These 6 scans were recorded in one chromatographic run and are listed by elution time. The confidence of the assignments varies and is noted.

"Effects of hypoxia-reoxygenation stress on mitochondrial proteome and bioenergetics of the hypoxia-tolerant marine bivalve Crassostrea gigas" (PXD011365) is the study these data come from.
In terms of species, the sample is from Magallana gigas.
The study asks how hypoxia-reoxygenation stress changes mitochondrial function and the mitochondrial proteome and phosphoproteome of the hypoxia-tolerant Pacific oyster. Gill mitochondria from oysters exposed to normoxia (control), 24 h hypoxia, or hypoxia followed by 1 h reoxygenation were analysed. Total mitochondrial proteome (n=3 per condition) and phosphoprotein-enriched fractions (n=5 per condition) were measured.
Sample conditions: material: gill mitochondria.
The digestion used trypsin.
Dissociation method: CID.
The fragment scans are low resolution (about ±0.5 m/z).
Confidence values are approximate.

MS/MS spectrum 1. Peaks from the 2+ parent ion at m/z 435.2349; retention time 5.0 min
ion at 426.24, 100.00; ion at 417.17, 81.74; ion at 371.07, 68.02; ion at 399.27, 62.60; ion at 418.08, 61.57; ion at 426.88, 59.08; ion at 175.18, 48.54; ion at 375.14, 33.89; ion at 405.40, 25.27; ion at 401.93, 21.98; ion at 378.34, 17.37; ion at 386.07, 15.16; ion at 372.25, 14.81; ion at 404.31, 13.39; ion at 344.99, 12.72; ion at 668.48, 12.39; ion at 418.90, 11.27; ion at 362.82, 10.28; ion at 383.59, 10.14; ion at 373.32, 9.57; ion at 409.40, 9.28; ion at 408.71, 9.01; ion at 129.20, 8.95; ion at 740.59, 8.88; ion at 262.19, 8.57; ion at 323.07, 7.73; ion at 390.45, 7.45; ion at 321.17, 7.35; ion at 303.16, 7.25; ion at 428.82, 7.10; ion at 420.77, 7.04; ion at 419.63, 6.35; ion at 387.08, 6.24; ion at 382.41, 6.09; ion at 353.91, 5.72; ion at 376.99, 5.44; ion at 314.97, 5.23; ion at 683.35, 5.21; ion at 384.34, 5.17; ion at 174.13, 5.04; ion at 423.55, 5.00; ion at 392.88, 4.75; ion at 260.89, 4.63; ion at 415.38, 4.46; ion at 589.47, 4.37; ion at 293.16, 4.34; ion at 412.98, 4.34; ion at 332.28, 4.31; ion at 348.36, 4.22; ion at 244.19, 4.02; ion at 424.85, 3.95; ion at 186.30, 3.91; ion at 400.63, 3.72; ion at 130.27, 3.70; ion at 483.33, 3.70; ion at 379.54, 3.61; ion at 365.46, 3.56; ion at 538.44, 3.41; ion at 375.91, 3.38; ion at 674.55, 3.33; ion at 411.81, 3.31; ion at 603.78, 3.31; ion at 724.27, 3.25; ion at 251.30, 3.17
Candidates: not identified

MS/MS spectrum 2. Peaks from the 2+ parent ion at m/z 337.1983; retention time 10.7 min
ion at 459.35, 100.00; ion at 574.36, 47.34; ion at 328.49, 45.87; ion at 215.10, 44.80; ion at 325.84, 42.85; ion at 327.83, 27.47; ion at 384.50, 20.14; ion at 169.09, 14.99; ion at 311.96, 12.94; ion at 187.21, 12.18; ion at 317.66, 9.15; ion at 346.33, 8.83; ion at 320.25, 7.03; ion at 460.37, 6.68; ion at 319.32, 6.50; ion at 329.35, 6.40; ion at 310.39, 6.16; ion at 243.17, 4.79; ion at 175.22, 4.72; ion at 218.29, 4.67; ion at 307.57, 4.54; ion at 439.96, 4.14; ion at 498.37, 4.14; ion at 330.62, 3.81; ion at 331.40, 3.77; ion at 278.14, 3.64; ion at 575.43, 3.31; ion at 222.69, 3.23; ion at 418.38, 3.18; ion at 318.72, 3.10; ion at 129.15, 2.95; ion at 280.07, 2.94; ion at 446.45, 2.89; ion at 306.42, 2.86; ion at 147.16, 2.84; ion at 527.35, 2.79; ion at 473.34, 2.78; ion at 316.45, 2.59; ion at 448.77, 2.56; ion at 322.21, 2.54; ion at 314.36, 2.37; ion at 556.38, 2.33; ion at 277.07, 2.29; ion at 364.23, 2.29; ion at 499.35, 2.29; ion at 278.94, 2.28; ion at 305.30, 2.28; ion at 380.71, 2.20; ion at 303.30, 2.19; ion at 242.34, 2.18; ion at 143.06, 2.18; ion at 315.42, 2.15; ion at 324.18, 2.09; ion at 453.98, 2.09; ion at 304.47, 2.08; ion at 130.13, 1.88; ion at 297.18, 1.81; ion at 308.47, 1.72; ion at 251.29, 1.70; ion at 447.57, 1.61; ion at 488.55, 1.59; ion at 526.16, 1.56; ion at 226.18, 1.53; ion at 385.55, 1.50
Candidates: none found

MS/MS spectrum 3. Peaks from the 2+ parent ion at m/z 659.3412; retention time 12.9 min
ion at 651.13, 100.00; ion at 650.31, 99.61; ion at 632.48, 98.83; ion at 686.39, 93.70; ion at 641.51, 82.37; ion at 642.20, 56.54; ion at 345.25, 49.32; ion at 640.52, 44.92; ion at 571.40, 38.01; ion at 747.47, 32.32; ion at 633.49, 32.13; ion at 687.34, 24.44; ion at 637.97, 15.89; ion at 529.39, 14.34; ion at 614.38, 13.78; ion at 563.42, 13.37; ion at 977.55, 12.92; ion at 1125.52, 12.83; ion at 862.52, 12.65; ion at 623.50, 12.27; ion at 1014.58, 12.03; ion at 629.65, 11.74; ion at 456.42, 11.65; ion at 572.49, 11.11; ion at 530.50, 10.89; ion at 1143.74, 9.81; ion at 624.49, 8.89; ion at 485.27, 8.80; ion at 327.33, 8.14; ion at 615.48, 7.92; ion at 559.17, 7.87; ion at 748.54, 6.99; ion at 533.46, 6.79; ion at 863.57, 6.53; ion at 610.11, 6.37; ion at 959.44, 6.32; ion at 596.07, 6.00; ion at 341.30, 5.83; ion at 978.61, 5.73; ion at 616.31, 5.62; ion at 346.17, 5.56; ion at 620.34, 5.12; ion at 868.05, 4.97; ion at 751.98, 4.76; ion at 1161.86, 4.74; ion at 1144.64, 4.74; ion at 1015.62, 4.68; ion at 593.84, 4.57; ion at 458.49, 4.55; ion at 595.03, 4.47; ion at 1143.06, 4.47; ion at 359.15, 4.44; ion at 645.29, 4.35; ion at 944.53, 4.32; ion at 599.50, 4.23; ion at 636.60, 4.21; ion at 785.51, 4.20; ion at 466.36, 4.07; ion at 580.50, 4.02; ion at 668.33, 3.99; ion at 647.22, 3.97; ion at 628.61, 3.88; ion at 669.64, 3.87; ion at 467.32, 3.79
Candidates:
#1 ALRDDDVTKER (prob. 99%)
Backbone bonds with an ion: 7 of 10
Protein's organism: Magallana gigas
Peak assignments:
ion at 651.13, 100.00 unknown; ion at 650.31, 99.61 parent-18^2+; ion at 632.48, 98.83 y5; ion at 686.39, 93.70 b6; ion at 641.51, 82.37 unknown; ion at 642.20, 56.54 unknown; ion at 345.25, 49.32 unknown; ion at 640.52, 44.92 unknown; ion at 571.40, 38.01 b5; ion at 747.47, 32.32 y6; ion at 633.49, 32.13 y5 M+1; ion at 687.34, 24.44 b6 M+1; ion at 637.97, 15.89 unknown; ion at 529.39, 14.34 unknown; ion at 614.38, 13.78 y5-18; ion at 563.42, 13.37 unknown; ion at 977.55, 12.92 y8; ion at 1125.52, 12.83 unknown; ion at 862.52, 12.65 y7; ion at 623.50, 12.27 unknown; ion at 1014.58, 12.03 b9; ion at 629.65, 11.74 unknown; ion at 456.42, 11.65 b4; ion at 572.49, 11.11 b5 M+1; ion at 530.50, 10.89 unknown; ion at 1143.74, 9.81 b10; ion at 624.49, 8.89 unknown; ion at 485.27, 8.80 unknown; ion at 327.33, 8.14 unknown; ion at 615.48, 7.92 unknown; ion at 559.17, 7.87 unknown; ion at 748.54, 6.99 y6 M+1; ion at 533.46, 6.79 y4; ion at 863.57, 6.53 y7 M+1; ion at 610.11, 6.37 unknown; ion at 959.44, 6.32 y8-18; ion at 596.07, 6.00 unknown; ion at 341.30, 5.83 b3; ion at 978.61, 5.73 y8 M+1; ion at 616.31, 5.62 unknown; ion at 346.17, 5.56 unknown; ion at 620.34, 5.12 unknown; ion at 868.05, 4.97 unknown; ion at 751.98, 4.76 unknown; ion at 1161.86, 4.74 unknown; ion at 1144.64, 4.74 b10 M+1; ion at 1015.62, 4.68 b9 M+1; ion at 593.84, 4.57 unknown; ion at 458.49, 4.55 unknown; ion at 595.03, 4.47 unknown; ion at 1143.06, 4.47 unknown; ion at 359.15, 4.44 unknown; ion at 645.29, 4.35 unknown; ion at 944.53, 4.32 unknown; ion at 599.50, 4.23 unknown; ion at 636.60, 4.21 unknown; ion at 785.51, 4.20 b7; ion at 466.36, 4.07 unknown; ion at 580.50, 4.02 unknown; ion at 668.33, 3.99 b6-18; ion at 647.22, 3.97 unknown; ion at 628.61, 3.88 unknown; ion at 669.64, 3.87 unknown; ion at 467.32, 3.79 unknown

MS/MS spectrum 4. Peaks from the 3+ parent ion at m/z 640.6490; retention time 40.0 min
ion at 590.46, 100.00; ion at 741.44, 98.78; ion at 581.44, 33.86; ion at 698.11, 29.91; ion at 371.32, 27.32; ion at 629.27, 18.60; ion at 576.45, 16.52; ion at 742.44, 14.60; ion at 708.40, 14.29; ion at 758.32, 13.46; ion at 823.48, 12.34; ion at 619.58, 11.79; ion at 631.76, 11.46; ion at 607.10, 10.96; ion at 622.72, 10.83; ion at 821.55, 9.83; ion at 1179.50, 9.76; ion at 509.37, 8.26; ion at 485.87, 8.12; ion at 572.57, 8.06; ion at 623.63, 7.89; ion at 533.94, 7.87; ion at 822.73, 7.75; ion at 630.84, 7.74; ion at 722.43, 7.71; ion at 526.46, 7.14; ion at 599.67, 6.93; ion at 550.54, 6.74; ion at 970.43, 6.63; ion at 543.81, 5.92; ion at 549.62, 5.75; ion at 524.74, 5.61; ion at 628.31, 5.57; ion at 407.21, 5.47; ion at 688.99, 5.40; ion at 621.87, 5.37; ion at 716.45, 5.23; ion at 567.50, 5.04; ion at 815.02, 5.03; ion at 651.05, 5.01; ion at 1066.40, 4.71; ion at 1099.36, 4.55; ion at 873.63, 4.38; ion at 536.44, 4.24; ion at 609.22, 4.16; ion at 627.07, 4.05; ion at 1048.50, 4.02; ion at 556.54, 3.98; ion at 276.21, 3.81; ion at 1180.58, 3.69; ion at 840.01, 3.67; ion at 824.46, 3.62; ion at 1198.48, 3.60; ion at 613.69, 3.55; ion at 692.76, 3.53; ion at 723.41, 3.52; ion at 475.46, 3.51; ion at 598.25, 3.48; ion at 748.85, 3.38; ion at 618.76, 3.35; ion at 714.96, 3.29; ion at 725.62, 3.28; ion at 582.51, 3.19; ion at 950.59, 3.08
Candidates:
#1 IKVANPVVEM[+15.9949]DGDEMTR (prob. 90%)
Backbone bonds with an ion: 11 of 16
Peak assignments:
ion at 590.46, 100.00 unknown; ion at 741.44, 98.78 unknown; ion at 581.44, 33.86 unknown; ion at 698.11, 29.91 y12^2+; ion at 371.32, 27.32 unknown; ion at 629.27, 18.60 unknown; ion at 576.45, 16.52 unknown; ion at 742.44, 14.60 unknown; ion at 708.40, 14.29 y6; ion at 758.32, 13.46 unknown; ion at 823.48, 12.34 y7; ion at 619.58, 11.79 unknown; ion at 631.76, 11.46 unknown; ion at 607.10, 10.96 b11^2+; ion at 622.72, 10.83 unknown; ion at 821.55, 9.83 b8; ion at 1179.50, 9.76 unknown; ion at 509.37, 8.26 b5-17; ion at 485.87, 8.12 y8^2+; ion at 572.57, 8.06 unknown; ion at 623.63, 7.89 unknown; ion at 533.94, 7.87 unknown; ion at 822.73, 7.75 unknown; ion at 630.84, 7.74 unknown; ion at 722.43, 7.71 b7; ion at 526.46, 7.14 b5; ion at 599.67, 6.93 unknown; ion at 550.54, 6.74 y9^2+; ion at 970.43, 6.63 y8; ion at 543.81, 5.92 unknown; ion at 549.62, 5.75 b10^2+; ion at 524.74, 5.61 unknown; ion at 628.31, 5.57 unknown; ion at 407.21, 5.47 y3; ion at 688.99, 5.40 unknown; ion at 621.87, 5.37 unknown; ion at 716.45, 5.23 unknown; ion at 567.50, 5.04 unknown; ion at 815.02, 5.03 unknown; ion at 651.05, 5.01 unknown; ion at 1066.40, 4.71 unknown; ion at 1099.36, 4.55 y9; ion at 873.63, 4.38 b16^2+; ion at 536.44, 4.24 y4; ion at 609.22, 4.16 unknown; ion at 627.07, 4.05 unknown; ion at 1048.50, 4.02 unknown; ion at 556.54, 3.98 unknown; ion at 276.21, 3.81 y2; ion at 1180.58, 3.69 unknown; ion at 840.01, 3.67 y15^2+; ion at 824.46, 3.62 y7 M+1; ion at 1198.48, 3.60 y10; ion at 613.69, 3.55 unknown; ion at 692.76, 3.53 unknown; ion at 723.41, 3.52 b7 M+1; ion at 475.46, 3.51 unknown; ion at 598.25, 3.48 unknown; ion at 748.85, 3.38 unknown; ion at 618.76, 3.35 unknown; ion at 714.96, 3.29 unknown; ion at 725.62, 3.28 unknown; ion at 582.51, 3.19 unknown; ion at 950.59, 3.08 b9

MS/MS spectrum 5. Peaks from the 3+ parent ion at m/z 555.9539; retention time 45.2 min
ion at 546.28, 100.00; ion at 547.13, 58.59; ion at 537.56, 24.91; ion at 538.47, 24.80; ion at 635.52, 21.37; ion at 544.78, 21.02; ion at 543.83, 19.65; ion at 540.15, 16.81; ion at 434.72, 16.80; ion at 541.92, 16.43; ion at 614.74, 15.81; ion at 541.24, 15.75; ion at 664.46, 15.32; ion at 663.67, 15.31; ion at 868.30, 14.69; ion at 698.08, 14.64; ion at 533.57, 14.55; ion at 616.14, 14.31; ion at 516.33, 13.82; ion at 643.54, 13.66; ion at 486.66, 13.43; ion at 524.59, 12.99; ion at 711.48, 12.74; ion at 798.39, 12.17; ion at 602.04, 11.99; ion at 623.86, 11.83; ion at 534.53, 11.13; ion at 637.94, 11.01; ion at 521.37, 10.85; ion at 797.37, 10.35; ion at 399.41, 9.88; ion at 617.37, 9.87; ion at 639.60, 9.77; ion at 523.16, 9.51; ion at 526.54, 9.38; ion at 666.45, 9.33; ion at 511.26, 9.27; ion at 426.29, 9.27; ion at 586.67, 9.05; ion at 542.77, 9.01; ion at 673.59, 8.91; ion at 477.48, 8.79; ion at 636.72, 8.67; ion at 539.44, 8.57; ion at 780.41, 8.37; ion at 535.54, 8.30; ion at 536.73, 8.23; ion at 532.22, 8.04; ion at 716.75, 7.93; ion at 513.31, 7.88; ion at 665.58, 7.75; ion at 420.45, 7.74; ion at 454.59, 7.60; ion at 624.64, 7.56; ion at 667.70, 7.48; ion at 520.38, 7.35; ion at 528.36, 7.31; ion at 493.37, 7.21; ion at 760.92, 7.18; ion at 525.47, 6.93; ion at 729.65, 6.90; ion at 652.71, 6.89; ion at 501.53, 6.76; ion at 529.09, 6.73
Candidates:
#1 ILNQAQEAYNTVSSK (prob. 99%)
Backbone bonds with an ion: 7 of 14
Peak assignments:
ion at 546.28, 100.00 unknown; ion at 547.13, 58.59 unknown; ion at 537.56, 24.91 unknown; ion at 538.47, 24.80 unknown; ion at 635.52, 21.37 unknown; ion at 544.78, 21.02 unknown; ion at 543.83, 19.65 unknown; ion at 540.15, 16.81 b5; ion at 434.72, 16.80 b8^2+; ion at 541.92, 16.43 unknown; ion at 614.74, 15.81 unknown; ion at 541.24, 15.75 unknown; ion at 664.46, 15.32 unknown; ion at 663.67, 15.31 unknown; ion at 868.30, 14.69 b8; ion at 698.08, 14.64 unknown; ion at 533.57, 14.55 unknown; ion at 616.14, 14.31 unknown; ion at 516.33, 13.82 b9^2+; ion at 643.54, 13.66 unknown; ion at 486.66, 13.43 unknown; ion at 524.59, 12.99 unknown; ion at 711.48, 12.74 unknown; ion at 798.39, 12.17 y7; ion at 602.04, 11.99 unknown; ion at 623.86, 11.83 b11^2+; ion at 534.53, 11.13 unknown; ion at 637.94, 11.01 unknown; ion at 521.37, 10.85 y5; ion at 797.37, 10.35 b7; ion at 399.41, 9.88 unknown; ion at 617.37, 9.87 unknown; ion at 639.60, 9.77 unknown; ion at 523.16, 9.51 unknown; ion at 526.54, 9.38 unknown; ion at 666.45, 9.33 unknown; ion at 511.26, 9.27 unknown; ion at 426.29, 9.27 unknown; ion at 586.67, 9.05 unknown; ion at 542.77, 9.01 unknown; ion at 673.59, 8.91 unknown; ion at 477.48, 8.79 unknown; ion at 636.72, 8.67 unknown; ion at 539.44, 8.57 unknown; ion at 780.41, 8.37 unknown; ion at 535.54, 8.30 unknown; ion at 536.73, 8.23 unknown; ion at 532.22, 8.04 unknown; ion at 716.75, 7.93 b13^2+; ion at 513.31, 7.88 unknown; ion at 665.58, 7.75 unknown; ion at 420.45, 7.74 unknown; ion at 454.59, 7.60 unknown; ion at 624.64, 7.56 unknown; ion at 667.70, 7.48 unknown; ion at 520.38, 7.35 unknown; ion at 528.36, 7.31 unknown; ion at 493.37, 7.21 unknown; ion at 760.92, 7.18 unknown; ion at 525.47, 6.93 unknown; ion at 729.65, 6.90 unknown; ion at 652.71, 6.89 unknown; ion at 501.53, 6.76 unknown; ion at 529.09, 6.73 unknown

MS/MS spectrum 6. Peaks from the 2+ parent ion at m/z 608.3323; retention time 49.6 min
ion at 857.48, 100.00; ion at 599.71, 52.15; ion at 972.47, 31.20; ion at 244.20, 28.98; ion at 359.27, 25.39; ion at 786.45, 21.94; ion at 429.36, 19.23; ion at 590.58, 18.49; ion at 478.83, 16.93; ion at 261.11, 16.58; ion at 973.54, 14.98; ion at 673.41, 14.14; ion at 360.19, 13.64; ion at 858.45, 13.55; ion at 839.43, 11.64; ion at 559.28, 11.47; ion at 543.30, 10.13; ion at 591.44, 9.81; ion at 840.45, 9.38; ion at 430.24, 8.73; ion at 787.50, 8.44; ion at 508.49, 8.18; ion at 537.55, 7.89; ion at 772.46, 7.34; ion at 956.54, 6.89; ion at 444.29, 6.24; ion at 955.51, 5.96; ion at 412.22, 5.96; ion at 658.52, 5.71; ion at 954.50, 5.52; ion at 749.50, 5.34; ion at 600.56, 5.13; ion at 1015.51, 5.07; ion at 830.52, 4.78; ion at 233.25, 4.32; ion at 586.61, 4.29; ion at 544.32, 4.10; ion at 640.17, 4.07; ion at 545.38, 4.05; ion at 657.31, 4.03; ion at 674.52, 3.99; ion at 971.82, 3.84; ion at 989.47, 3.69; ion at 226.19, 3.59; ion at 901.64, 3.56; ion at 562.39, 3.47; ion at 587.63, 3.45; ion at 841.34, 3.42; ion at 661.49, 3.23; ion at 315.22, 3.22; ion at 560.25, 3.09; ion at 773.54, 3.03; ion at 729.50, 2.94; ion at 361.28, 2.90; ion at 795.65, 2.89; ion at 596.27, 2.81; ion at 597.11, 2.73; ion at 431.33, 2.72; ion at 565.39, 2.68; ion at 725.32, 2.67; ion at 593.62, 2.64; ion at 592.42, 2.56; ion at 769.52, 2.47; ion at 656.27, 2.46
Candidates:
#1 AASSLLNSIDPK (prob. 95%)
Backbone bonds with an ion: 5 of 11
Peak assignments:
ion at 857.48, 100.00 b9; ion at 599.71, 52.15 parent-18^2+; ion at 972.47, 31.20 b10; ion at 244.20, 28.98 y2; ion at 359.27, 25.39 y3; ion at 786.45, 21.94 y7; ion at 429.36, 19.23 unknown; ion at 590.58, 18.49 unknown; ion at 478.83, 16.93 unknown; ion at 261.11, 16.58 unknown; ion at 973.54, 14.98 b10 M+1; ion at 673.41, 14.14 y6; ion at 360.19, 13.64 unknown; ion at 858.45, 13.55 b9 M+1; ion at 839.43, 11.64 b9-18; ion at 559.28, 11.47 y5; ion at 543.30, 10.13 b6; ion at 591.44, 9.81 unknown; ion at 840.45, 9.38 unknown; ion at 430.24, 8.73 b5; ion at 787.50, 8.44 y7 M+1; ion at 508.49, 8.18 unknown; ion at 537.55, 7.89 unknown; ion at 772.46, 7.34 unknown; ion at 956.54, 6.89 unknown; ion at 444.29, 6.24 unknown; ion at 955.51, 5.96 b10-17; ion at 412.22, 5.96 b5-18; ion at 658.52, 5.71 unknown; ion at 954.50, 5.52 b10-18; ion at 749.50, 5.34 unknown; ion at 600.56, 5.13 unknown; ion at 1015.51, 5.07 unknown; ion at 830.52, 4.78 unknown; ion at 233.25, 4.32 unknown; ion at 586.61, 4.29 unknown; ion at 544.32, 4.10 b6 M+1; ion at 640.17, 4.07 unknown; ion at 545.38, 4.05 unknown; ion at 657.31, 4.03 b7; ion at 674.52, 3.99 y6 M+1; ion at 971.82, 3.84 unknown; ion at 989.47, 3.69 unknown; ion at 226.19, 3.59 y2-18; ion at 901.64, 3.56 unknown; ion at 562.39, 3.47 unknown; ion at 587.63, 3.45 unknown; ion at 841.34, 3.42 unknown; ion at 661.49, 3.23 unknown; ion at 315.22, 3.22 unknown; ion at 560.25, 3.09 y5 M+1; ion at 773.54, 3.03 unknown; ion at 729.50, 2.94 unknown; ion at 361.28, 2.90 unknown; ion at 795.65, 2.89 unknown; ion at 596.27, 2.81 unknown; ion at 597.11, 2.73 unknown; ion at 431.33, 2.72 b5 M+1; ion at 565.39, 2.68 unknown; ion at 725.32, 2.67 unknown; ion at 593.62, 2.64 unknown; ion at 592.42, 2.56 unknown; ion at 769.52, 2.47 y7-17; ion at 656.27, 2.46 unknown